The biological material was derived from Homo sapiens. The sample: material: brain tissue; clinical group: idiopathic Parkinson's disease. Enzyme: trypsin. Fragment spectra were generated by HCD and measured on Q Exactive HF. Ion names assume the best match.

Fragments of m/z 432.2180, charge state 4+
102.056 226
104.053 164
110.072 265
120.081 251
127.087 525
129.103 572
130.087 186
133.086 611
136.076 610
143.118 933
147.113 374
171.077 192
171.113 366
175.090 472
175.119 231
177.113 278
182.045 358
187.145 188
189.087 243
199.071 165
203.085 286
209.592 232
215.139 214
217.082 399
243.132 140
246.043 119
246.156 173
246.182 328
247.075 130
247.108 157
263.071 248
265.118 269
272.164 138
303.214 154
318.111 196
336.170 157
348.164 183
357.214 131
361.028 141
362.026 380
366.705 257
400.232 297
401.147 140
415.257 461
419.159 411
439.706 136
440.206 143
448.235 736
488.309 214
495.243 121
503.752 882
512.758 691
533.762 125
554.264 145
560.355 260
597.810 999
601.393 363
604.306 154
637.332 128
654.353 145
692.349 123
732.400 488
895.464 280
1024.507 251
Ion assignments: 102.056 (immonium E); 104.053 (immonium M); 129.103 (y(1)-H2O); 130.087 (y(1)-NH3); 136.076 (immonium Y); 143.118 (int(LG-CO)); 147.113 (y(1)); 171.113 (int(LG)); 175.090 (a(2)); 187.145 (int(TL-CO)); 189.087 (int(DT-CO)); 199.071 (int(DT-H2O)); 203.085 (b(2)); 215.139 (int(TL)); 217.082 (int(DT)); 243.132 (int(IE)); 247.075 (int(MD)); 272.164 (y(4)-NH3(2+)); 303.214 (y(2)); 318.111 (b(3)); 366.705 (y(6)(2+)); 401.147 (b(4)-H2O); 419.159 (b(4)); 448.235 (y(7)(2+)); 503.752 (y(8)-H2O(2+)); 512.758 (y(8)(2+)); 560.355 (y(4)); 597.810 (y(10)(2+)); 654.353 (y(11)(2+)); 732.400 (y(6)); 895.464 (y(7)); 1024.507 (y(8))
Putative peptide: AMDTLGIEYGDKERK (confidence 0.99)
Modified residues: none | Calculated mass: 1724.8403 Da | Precursor mass error: +1.5 ppm | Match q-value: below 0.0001 | Taxon: Homo sapiens | Measured neutral mass: 1724.843 Da | Residues whose order the peaks leave open: A1-M2, G6-I7, G10-D11, K12-E13